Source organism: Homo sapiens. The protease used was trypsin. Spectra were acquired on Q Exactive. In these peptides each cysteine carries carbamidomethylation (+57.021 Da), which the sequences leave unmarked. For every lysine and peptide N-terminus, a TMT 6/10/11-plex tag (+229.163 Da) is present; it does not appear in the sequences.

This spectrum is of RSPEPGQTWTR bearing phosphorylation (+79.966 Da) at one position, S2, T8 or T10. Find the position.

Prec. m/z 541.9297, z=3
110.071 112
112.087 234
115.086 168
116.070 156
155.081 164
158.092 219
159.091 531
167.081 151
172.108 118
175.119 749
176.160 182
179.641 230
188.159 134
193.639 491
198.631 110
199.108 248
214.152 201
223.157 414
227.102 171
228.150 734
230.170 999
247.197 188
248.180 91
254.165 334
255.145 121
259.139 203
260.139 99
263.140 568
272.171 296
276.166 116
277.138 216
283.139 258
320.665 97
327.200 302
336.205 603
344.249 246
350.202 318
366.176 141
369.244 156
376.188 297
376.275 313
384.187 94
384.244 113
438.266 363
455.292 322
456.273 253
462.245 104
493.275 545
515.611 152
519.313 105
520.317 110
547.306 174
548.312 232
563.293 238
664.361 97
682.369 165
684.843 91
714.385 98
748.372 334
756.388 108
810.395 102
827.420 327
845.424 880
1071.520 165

What is seen for y4 at 563.293, y6 at 748.372 and y7 at 845.424 fits S2 and does not fit T8. ion(s): y4 at 563.293, y6 at 748.372 and y7 at 845.424 | fits: S2 | does not fit: T10. The location is S2: RS[+79.9663]PEPGQTWTR.

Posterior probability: 0.99
Ion assignments:
imm(R-NH3): 112.087
y1-NH3: 158.092
imm(W): 159.091
y1: 175.119
b1++: 193.639
b2-H3PO4++: 228.150
whole tag: 230.170
y2-NH3: 259.139
y2: 276.166
b2++: 277.138
internal PGQ: 283.139
y6-NH3++: 366.176
internal PGQT: 384.187
b2-H3PO4: 455.292
y3: 462.245
y4: 563.293
y6: 748.372
y7-H2O: 827.420
y7: 845.424
y9: 1071.520